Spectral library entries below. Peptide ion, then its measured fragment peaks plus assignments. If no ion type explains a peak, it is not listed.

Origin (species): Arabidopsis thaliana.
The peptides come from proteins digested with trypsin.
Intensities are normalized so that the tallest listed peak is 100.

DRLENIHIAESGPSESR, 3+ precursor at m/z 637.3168
158.091 1 y1-17
175.118 4 y1
185.128 2 int. IA
223.155 4 int. IH-28
245.123 1 y2-17
251.149 2 int. IH
255.107 4 b2-17
262.150 11 y2
272.133 2 b2
314.657 1 b5^2
391.193 1 y3
439.726 69 b7^2
496.269 19 b8^2
531.785 9 b9^2
575.276 9 y5
596.310 10 b10^2
628.304 24 b5
632.299 15 y6
659.325 3 b12-18^2
713.394 35 a6
719.331 32 y7
741.386 76 b6
848.369 30 y8
878.442 22 b7
901.403 3 y9-18
919.408 100 y9
1032.490 39 y10
1169.561 2 y11
ID confidence: 99%